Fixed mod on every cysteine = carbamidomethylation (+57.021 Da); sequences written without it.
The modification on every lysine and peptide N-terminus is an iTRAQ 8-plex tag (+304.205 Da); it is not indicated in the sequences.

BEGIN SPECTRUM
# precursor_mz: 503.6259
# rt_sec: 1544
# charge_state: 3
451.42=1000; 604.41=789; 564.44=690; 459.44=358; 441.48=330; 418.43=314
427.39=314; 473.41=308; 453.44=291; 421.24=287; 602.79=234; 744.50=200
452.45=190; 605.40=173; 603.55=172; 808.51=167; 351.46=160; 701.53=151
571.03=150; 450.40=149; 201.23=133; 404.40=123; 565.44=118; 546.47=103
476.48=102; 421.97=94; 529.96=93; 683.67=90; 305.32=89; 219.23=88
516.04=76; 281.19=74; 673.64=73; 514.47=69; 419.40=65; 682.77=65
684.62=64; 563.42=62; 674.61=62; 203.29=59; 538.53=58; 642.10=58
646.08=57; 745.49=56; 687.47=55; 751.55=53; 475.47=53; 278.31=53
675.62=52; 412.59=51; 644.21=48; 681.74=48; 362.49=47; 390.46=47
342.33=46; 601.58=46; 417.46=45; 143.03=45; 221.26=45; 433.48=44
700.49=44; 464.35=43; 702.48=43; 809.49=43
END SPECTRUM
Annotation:
- y(3)++, 351.46
- a(1), 390.46
- b(1), 418.43
- b(1) isotope, 419.40
- y(1), 451.42
- y(1) isotope, 452.45
- y(5)++, 453.44
- b(6)++, 473.41
- b(7)++, 529.96
- y(7)++ or y(2)-H2O, 546.47
- y(2), 564.44
- y(2) isotope, 565.44
- b(3), 604.41
- b(3) isotope, 605.40
- y(3), 701.53
- y(3) isotope, 702.48
- b(4), 751.55
- b(5), 808.51
- b(5) isotope, 809.49
Proposed peptide: IADM(ox)GHLK (confident)
Modified residues: oxidation on M4
Theoretical neutral mass: 1507.8642 Da
Intensity explained: 52%
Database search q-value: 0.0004
Protein: Proliferating cell nuclear antigen (Pcna, P04961)
Protein positions: 241-248
Neutral mass: 1507.856 Da

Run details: Sample origin: Rattus rattus. Sample conditions: material: INS-1E insulinoma cells; strain: INS-1E. The protease used was trypsin. Instrument and fragmentation method: LTQ Orbitrap Velos, CID. Fragments were measured at unit resolution, so match them within 0.5 m/z.